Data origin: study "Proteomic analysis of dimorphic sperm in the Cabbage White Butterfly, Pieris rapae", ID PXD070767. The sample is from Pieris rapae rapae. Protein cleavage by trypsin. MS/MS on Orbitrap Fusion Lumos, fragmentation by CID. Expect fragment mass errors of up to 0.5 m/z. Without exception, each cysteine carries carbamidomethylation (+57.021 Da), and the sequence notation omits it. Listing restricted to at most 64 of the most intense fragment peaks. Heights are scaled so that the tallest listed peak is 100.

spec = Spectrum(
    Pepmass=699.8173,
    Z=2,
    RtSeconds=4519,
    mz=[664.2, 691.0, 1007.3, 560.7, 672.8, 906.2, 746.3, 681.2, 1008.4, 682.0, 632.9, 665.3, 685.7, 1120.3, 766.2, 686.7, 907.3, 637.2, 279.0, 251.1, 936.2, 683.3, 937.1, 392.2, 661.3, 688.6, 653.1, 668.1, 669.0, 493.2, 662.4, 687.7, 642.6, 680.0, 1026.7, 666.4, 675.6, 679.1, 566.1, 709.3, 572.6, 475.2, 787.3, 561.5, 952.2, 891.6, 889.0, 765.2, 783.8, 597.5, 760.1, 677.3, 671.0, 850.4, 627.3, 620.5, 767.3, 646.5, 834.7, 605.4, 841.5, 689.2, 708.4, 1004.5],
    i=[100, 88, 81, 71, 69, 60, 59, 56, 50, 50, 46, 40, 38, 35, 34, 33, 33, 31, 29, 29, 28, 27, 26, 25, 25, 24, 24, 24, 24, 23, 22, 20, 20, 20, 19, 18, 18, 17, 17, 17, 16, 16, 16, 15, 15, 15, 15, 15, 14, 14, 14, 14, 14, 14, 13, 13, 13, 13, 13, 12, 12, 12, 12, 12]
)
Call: MFITCGDWNVR 99%
Modified residues: only the fixed ones | Elemental formula: C61H91N17O17S2 | Bond coverage: 5 of 10
Peak assignments: a2 251.1, b2 279.0, b3 392.2, b4-H2O 475.2, b4 493.2, y9²⁺ 560.7, b5 653.1, y5 689.2, prec-H2O²⁺ 691.0, y6 746.3, y7 906.2, y7+i 907.3, y8 1007.3, y8+i 1008.4, y9 1120.3